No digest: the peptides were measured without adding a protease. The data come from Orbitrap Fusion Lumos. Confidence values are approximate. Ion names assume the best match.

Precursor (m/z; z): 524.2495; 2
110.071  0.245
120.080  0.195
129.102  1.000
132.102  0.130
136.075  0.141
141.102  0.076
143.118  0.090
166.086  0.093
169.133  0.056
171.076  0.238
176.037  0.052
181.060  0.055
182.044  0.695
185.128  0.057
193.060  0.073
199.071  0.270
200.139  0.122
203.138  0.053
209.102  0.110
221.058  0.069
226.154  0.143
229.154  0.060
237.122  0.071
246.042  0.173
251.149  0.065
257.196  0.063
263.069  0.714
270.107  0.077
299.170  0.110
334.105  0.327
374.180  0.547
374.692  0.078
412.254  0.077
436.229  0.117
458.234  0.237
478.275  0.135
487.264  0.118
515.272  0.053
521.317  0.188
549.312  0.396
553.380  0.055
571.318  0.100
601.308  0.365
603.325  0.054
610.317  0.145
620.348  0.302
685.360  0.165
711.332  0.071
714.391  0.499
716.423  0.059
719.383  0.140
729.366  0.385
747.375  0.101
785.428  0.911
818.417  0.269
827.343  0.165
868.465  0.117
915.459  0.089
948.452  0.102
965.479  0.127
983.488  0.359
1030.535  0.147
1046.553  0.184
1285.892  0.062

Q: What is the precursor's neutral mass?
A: The expression (m/z − 1.00728) × 2 evaluates to 1046.484 Da.

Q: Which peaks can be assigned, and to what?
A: imm. H 110.071, imm. F 120.080, y1 166.086, b2-CH4SO 199.071, y2 237.122, b2 263.069, b3-CH4SO 270.107, internal ALN 299.170, b3 334.105, y3 374.180, internal ALNI 412.254, internal NIHA 436.229, internal LNIH 478.275, y4 487.264, y5 601.308, b6-CH4SO 610.317, y6 714.391, b7-CH4SO 747.375, y7 785.428, b8-CH4SO 818.417, y8-CH4SO 868.465

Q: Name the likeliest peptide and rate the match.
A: DM(ox)ALNIHAF
Probability: 99%

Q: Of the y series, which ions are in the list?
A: y1, y2, y3, y4, y5, y6 and y7.